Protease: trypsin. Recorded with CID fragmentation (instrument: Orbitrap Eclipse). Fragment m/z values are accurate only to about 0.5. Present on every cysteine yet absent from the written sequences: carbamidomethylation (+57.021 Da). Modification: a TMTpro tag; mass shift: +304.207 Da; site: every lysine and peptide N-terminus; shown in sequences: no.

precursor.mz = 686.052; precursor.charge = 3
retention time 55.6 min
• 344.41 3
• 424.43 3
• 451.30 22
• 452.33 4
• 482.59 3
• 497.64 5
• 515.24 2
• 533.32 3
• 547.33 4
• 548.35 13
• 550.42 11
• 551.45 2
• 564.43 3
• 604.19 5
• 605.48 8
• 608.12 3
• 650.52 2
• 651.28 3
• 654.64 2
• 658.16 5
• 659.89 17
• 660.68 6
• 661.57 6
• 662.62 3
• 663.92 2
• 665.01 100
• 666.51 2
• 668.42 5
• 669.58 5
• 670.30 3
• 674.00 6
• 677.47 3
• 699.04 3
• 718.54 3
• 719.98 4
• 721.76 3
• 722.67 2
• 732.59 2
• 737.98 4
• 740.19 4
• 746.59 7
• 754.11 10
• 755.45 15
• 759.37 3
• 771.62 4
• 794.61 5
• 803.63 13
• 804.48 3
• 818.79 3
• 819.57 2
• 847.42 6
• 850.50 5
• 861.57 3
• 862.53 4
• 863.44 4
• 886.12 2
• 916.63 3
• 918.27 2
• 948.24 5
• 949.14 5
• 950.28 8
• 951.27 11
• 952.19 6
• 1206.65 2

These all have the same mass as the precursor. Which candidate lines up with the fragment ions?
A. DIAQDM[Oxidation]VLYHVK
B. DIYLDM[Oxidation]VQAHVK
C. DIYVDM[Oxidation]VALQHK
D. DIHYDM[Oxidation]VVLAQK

Pick A, DIAQDM[Oxidation]VLYHVK. Matched ions (b and y): 15 for A, 8 for B, 4 for C and 9 for D.

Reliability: confident
Identified fragments: y1 at 451.30 | b11++ at 803.63 | y2 at 550.42 | b10++ at 754.11 | y7++ at 605.48 | b5 at 847.42 | y4 at 850.50 | y1 iso1 at 452.33 | b8 at 1206.65 | y2 iso1 at 551.45